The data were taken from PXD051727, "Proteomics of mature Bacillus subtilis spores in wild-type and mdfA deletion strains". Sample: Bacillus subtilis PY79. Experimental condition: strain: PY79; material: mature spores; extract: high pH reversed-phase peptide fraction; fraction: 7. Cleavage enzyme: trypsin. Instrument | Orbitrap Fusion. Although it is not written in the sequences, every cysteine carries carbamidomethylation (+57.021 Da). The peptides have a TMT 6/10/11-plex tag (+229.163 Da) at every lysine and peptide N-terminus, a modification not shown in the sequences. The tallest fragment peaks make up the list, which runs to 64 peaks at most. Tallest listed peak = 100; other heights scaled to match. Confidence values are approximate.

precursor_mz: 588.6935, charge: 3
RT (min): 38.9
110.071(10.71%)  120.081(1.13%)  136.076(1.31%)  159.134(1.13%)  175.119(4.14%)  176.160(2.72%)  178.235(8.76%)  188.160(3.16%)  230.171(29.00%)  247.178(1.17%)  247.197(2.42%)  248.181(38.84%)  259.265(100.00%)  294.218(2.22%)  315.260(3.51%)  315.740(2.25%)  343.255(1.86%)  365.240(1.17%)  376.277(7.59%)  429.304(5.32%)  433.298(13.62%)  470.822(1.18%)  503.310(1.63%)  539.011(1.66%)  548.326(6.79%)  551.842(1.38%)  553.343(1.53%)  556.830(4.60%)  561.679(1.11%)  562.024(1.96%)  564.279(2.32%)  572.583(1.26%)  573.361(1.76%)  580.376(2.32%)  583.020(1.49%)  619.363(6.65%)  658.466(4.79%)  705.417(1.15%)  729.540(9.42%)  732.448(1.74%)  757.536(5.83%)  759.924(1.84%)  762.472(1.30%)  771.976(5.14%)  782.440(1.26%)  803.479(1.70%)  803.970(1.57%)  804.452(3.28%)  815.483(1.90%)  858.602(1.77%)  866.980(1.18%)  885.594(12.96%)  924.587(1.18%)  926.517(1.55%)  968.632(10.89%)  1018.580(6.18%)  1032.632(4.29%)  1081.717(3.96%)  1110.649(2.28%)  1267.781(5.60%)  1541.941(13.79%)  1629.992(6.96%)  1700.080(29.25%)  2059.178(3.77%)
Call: KAVQM[Oxidation]LAN[Deamidated]GK - 0.99
Cleavages seen: 9 of 9 | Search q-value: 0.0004 | Neutral mass: 1763.059 Da | Order not fixed by the main ion series: none
Matched peaks:
| m/z | ion |
|---|---|
| 230.171 | tag ion |
| 433.298 | y(2) |
| 885.594 | b(4) |
| 968.632 | b(5)-64 |
| 729.540 | a(3) |
| 376.277 | y(1) |
| 548.326 | y(3) |
| 619.363 | y(4) |
| 757.536 | b(3) |
| 1267.781 | b(8)-64 |
| 658.466 | b(2) |
| 1032.632 | b(5) |
| 1081.717 | b(6)-64 |
| 294.218 | b(1)^2 |
| 815.483 | y(6)-64 |
| 573.361 | b(6)^2 |
| 732.448 | y(5) |
| 583.020 | p-17^3 |